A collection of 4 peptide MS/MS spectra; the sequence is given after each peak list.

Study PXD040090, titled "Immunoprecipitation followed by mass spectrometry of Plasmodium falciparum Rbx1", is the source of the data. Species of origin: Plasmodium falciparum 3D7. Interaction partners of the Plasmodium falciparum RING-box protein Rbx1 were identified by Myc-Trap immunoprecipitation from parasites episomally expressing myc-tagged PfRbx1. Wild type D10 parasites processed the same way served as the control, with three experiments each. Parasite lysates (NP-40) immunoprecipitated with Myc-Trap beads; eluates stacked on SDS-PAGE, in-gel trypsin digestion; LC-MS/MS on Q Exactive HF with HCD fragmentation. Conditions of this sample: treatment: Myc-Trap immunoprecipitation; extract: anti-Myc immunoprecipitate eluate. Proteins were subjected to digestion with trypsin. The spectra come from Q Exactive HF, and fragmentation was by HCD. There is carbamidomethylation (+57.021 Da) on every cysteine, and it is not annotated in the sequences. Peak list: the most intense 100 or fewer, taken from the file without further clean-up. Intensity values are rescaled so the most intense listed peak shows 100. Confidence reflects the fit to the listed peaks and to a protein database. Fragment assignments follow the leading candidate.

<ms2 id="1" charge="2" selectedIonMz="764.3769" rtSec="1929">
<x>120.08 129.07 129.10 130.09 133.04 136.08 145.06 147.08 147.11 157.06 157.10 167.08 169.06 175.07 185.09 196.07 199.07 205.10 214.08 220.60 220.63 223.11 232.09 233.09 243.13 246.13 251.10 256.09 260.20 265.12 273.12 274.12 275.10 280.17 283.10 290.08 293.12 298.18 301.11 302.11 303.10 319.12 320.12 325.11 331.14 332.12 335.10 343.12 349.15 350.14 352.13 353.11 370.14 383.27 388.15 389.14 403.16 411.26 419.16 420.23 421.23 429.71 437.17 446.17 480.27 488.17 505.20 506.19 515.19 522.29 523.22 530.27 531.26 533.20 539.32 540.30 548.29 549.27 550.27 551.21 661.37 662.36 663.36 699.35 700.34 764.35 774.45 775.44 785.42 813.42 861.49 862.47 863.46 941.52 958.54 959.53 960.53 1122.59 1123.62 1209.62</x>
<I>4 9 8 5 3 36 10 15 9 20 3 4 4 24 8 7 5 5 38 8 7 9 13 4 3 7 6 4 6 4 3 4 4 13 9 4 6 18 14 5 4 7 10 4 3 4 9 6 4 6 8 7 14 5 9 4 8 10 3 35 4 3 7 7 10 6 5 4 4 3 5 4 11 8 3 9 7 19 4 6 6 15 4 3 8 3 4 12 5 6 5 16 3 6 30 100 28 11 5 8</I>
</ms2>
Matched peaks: 129.10 is y1-18, 130.09 is y1-17, 133.04 is imm C(cam), 136.08 is imm Y, 145.06 is int(SG), 147.08 is a2, 147.11 is y1, 157.06 is b2-18, 157.10 is int(PS-28), 167.08 is int(PS-18), 175.07 is b2, 185.09 is int(PS), 214.08 is b3-18, 223.11 is int(SY-28), 232.09 is b3, 233.09 is int(SY-18), 243.13 is int(LQ[Deamidated]), 246.13 is int(CL-28), 251.10 is int(SY), 260.20 is y2, 274.12 is int(CL), 280.17 is int(PSL-18), 290.08 is int(Q[Deamidated]C), 298.18 is int(PSL), 301.11 is b4-18, 319.12 is b4, 388.15 is b5-18, 411.26 is int(PSLL), 420.23 is y3, 421.23 is y3 13C, 480.27 is y8^2+, 531.26 is y4-18, 540.30 is int(PSLLQ[Deamidated]), 549.27 is y4, 550.27 is y4 13C, 551.21 is b6-18, 662.36 is y5, 663.36 is y5 13C, 700.34 is int(PSLLQ[Deamidated]C), 775.44 is y6, 862.47 is y7, 941.52 is y8-18, 959.53 is y8, 960.53 is y8 13C, 1122.59 is y9, 1209.62 is y10
Proposed peptides:
1) SSGSSYPSLLQ[Deamidated]CLK (85%)
Share of listed intensity explained: 66%

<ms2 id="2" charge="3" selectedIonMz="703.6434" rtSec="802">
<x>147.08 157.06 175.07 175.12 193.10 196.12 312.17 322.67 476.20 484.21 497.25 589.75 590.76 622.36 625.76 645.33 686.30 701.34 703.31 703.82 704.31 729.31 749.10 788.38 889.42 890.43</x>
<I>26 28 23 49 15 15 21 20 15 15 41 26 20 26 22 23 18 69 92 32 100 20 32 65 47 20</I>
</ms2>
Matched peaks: 147.08 is a2, 157.06 is b2-18, 175.07 is b2, 175.12 is y1, 312.17 is y2, 322.67 is y5^2+, 497.25 is y4, 701.34 is y6, 788.38 is y7, 889.42 is y8, 890.43 is y8 13C
Proposed peptides:
1) SSGYGQHGSSSGQTSGFGQHR (90%)
Share of listed intensity explained: 46%

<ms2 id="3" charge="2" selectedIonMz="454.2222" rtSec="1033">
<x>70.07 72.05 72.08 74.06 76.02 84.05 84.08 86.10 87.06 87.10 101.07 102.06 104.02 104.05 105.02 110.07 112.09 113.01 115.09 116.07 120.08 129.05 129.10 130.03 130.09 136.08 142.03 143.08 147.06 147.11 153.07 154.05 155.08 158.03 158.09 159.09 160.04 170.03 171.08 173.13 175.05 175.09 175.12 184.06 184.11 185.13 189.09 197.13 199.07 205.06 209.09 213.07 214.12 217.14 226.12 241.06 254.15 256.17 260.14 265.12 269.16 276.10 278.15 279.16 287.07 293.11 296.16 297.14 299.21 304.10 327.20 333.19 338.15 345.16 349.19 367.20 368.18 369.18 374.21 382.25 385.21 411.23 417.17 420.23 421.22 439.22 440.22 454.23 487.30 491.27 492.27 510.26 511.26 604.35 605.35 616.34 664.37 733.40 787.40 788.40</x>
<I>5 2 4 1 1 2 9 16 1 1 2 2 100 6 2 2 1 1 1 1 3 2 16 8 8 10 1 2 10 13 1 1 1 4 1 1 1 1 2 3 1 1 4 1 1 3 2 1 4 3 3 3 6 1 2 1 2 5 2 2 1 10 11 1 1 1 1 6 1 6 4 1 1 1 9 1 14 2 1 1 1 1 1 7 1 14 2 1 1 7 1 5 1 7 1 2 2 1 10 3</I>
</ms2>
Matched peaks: 84.08 is imm K-17, 86.10 is imm L/I, 87.10 is imm L/I 13C, 104.05 is imm M, 129.10 is y1-18, 130.09 is y1-17, 147.11 is y1, 214.12 is int(AAA), 256.17 is int(LAA), 260.14 is y2-18, 276.10 is a2, 278.15 is y2, 279.16 is y2 13C, 304.10 is b2, 327.20 is int(LAAA), 345.16 is int(AAAM), 349.19 is y3, 420.23 is y4, 491.27 is y5, 492.27 is y5 13C, 604.35 is y6, 605.35 is y6 13C
Proposed peptides:
1) CE[Methyl]LAAAMK (90%)
Share of listed intensity explained: 33%

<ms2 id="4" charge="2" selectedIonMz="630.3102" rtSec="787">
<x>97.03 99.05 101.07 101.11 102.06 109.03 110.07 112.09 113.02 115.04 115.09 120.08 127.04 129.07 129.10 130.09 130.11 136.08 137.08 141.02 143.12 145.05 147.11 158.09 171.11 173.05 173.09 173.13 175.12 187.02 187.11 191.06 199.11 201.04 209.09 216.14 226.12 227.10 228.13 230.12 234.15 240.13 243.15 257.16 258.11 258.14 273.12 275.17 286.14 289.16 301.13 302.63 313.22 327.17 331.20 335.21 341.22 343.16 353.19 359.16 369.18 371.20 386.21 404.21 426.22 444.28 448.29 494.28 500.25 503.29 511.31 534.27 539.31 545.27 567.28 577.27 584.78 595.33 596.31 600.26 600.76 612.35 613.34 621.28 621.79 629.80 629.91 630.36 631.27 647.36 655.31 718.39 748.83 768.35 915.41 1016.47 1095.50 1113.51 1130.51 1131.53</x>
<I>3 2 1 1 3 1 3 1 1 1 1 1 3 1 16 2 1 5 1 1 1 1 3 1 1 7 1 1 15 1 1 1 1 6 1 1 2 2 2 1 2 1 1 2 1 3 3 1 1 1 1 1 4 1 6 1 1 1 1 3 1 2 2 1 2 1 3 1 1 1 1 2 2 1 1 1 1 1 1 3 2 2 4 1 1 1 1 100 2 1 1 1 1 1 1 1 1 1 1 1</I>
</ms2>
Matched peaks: 101.07 is imm Q, 101.11 is a1, 102.06 is imm E, 120.08 is imm F, 129.10 is y1-18, 130.09 is y1-17, 130.11 is y1-18 13C, 136.08 is imm Y, 137.08 is imm Y 13C, 147.11 is y1, 226.12 is b2-17, 243.15 is b2, 257.16 is y2-18, 258.14 is y2-17, 275.17 is y2, 327.17 is b3-17, 386.21 is y3-18, 567.28 is y4, 768.35 is y6, 915.41 is y7, 1016.47 is y8, 1130.51 is y9
Proposed peptides:
1) KNTFNSYEQK at M+1 (99%)
Share of listed intensity explained: 18%